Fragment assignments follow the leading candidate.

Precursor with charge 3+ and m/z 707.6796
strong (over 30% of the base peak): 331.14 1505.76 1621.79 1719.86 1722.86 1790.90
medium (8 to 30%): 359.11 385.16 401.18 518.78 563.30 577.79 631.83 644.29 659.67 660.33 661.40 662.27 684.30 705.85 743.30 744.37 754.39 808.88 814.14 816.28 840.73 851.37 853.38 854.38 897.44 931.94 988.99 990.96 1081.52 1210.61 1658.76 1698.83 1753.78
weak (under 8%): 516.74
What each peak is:
- 1719.86: y15
- 1790.90: y16
- 1505.76: y13
- 331.14: b3
- 661.40: y5
- 744.37: y13-H2O(2+)
- 988.99: y17(2+)
What it could be:
1. SGWAVDPFGHSSTMPYLLR (probable, 90%)
Molecular formula: C97H141N25O27S
Calculated monoisotopic mass: 2120.0149 Da
Precursor mass error: +1.0 ppm
Explained intensity: 36%
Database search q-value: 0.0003
Observed mass: 2120.017 Da

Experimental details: The biological source of the sample is Mus musculus. Digest: trypsin. Run on timsTOF Pro. The software merged each recognised isotope cluster into one peak at charge 1.